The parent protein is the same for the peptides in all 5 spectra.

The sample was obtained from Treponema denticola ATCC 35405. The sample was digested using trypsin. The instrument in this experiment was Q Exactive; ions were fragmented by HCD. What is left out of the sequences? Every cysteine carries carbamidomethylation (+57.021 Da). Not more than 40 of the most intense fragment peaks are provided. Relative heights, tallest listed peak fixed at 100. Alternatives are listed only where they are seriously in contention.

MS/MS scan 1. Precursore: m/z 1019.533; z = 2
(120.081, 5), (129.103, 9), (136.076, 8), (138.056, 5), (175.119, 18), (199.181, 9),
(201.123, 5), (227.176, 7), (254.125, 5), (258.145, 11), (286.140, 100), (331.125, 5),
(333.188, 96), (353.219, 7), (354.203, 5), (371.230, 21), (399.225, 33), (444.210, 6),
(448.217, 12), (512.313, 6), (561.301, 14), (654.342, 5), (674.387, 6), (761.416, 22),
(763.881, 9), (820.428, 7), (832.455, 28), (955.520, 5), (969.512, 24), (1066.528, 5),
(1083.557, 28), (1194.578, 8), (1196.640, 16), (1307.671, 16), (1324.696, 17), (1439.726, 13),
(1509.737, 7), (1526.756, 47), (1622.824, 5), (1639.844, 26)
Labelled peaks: 175.119 y1, 333.188 y3, 448.217 y4, 561.301 y5, 674.387 y6, 761.416 y7, 832.455 y8, 969.512 y9, 1083.557 y10, 1196.640 y11, 1324.696 y12, 1439.726 y13, 1526.756 y14, 763.881 y14++, 1639.844 y15, 820.428 y15++, 286.140 b3, 399.225 b4, 512.313 b5, 955.520 b9, 1066.528 y10-NH3, 1307.671 y12-NH3, 654.342 y12-NH3++, 1509.737 y14-NH3, 1622.824 y15-NH3, 258.145 a3, 371.230 a4, 199.181 int. LI-CO, 201.123 int. IS, 227.176 int. LI, 331.125 int. SDQ, 444.210 int. ISDQ
Call: GDLIISDQLNHASIIDGTR, 0.99

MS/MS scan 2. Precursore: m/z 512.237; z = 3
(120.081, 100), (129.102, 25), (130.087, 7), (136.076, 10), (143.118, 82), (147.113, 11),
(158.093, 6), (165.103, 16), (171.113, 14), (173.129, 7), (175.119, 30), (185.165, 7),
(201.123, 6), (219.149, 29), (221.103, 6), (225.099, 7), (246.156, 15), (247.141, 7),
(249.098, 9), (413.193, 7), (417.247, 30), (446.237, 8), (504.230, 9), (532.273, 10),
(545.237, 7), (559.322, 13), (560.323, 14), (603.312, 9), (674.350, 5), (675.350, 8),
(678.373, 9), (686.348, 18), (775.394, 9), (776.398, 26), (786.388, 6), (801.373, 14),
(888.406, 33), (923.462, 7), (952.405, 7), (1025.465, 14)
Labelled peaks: 175.119 y1, 417.247 y3, 532.273 y4, 603.312 y5, 952.405 y8, 545.237 y9++, 171.113 b2, 446.237 b4, 158.093 y1-NH3, 686.348 y6-CH4SO, 801.373 y7-CH4SO, 888.406 y8-CH4SO, 1025.465 y9-CH4SO, 143.118 a2, 225.099 int. HS, 413.193 int. FQH, 120.081 imm(F)
Call: AVFQHSDM(ox)ADLER, 0.99

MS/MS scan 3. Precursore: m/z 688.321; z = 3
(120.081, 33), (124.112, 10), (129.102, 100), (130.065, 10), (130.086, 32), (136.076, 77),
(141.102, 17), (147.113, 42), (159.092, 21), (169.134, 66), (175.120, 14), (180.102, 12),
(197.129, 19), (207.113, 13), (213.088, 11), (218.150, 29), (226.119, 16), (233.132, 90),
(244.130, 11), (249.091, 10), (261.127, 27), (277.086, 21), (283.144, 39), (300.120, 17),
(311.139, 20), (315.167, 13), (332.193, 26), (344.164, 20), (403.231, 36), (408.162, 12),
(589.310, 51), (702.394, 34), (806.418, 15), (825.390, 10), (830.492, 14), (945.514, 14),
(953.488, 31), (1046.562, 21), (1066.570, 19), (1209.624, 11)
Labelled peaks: 147.113 y1, 218.150 y2, 332.193 y3, 403.231 y4, 589.310 y5, 702.394 y6, 830.492 y7, 945.514 y8, 1046.562 y9, 1209.624 y10, 261.127 b2, 408.162 b3, 129.102 y1-H2O, 130.086 y1-NH3, 315.167 y3-NH3, 197.129 b2-CH4SO, 344.164 b3-CH4SO, 233.132 a2, 244.130 int. DK, 249.091 int. M(ox)E-CO, 277.086 int. M(ox)E, 136.076 imm(Y), 159.092 imm(W)
Call: M(ox)LM(ox)ESTEYTDKLWANAK, 0.99

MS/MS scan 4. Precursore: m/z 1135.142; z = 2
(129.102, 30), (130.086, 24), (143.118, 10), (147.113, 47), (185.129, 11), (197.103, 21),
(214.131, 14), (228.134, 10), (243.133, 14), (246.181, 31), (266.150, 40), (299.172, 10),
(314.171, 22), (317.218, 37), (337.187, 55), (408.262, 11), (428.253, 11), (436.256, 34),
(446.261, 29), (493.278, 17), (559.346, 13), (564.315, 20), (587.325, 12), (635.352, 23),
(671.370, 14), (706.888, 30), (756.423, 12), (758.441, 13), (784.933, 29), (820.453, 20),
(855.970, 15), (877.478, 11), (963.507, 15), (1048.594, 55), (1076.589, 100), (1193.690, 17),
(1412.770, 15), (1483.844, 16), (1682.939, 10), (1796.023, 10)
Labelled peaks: 147.113 y1, 246.181 y2, 317.218 y3, 446.261 y4, 559.346 y5, 758.441 y8, 1193.690 y13, 214.131 b2, 963.507 b9, 1076.589 b10, 587.325 b11++, 671.370 b13++, 1412.770 b14, 706.888 b14++, 756.423 b15++, 784.933 b16++, 820.453 b17++, 855.970 b18++, 129.102 y1-H2O, 130.086 y1-NH3, 428.253 y4-H2O, 197.103 b2-NH3, 1048.594 a10, 185.129 int. AI, 228.134 int. AVG, 243.133 int. IE, 266.150 int. PPA, 299.172 int. AAVG, 314.171 int. AIE, 337.187 int. PPAA, 436.256 int. PPAAV, 493.278 int. PPAAVG
Call: GRPFLFSTGLPPAAVGAAIEAVK, 0.99

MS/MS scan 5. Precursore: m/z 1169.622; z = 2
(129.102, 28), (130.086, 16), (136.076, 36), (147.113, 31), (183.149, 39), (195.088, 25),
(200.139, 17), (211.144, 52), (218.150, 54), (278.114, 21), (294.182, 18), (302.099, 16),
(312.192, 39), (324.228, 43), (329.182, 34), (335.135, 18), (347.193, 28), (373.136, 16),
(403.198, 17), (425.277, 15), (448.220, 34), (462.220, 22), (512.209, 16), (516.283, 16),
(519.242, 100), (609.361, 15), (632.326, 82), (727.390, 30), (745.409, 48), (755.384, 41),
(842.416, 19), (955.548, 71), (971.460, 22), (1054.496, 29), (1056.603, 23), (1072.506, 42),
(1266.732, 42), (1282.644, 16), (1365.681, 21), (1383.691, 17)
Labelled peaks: 147.113 y1, 218.150 y2, 347.193 y3, 462.220 y4, 519.242 y5, 632.326 y6, 745.409 y7, 955.548 y9, 1056.603 y10, 1266.732 y12, 448.220 b4, 755.384 b7, 842.416 b8, 971.460 b9, 1072.506 b10, 1282.644 b12, 1383.691 b13, 129.102 y1-H2O, 130.086 y1-NH3, 200.139 y2-H2O, 329.182 y3-H2O, 1054.496 b10-H2O, 1365.681 b13-H2O, 727.390 a7, 183.149 int. PI-CO, 195.088 int. GH, 211.144 int. PI, 278.114 int. YN, 294.182 int. TPI-H2O, 302.099 int. GDE, 312.192 int. TPI, 324.228 int. PII, 335.135 int. GYN, 373.136 int. GDEA, 425.277 int. ITPI, 609.361 int. PIIIGD, 136.076 imm(Y)
Call: LGYNIGHSETPITPIIIGDEAK, 0.99

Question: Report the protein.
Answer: 8-amino-7-oxononanoate synthase (TDE_2194, Q73KM3).

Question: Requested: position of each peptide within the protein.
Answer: GDLIISDQLNHASIIDGTR (126-144), AVFQHSDMADLER (151-163), GRPFLFSTGLPPAAVGAAIEAVK (266-288), MLMESTEYTDKLWANAK (289-305), LGYNIGHSETPITPIIIGDEAK (314-335).

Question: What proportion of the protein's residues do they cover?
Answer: 94 of the 395 residues, or 24%.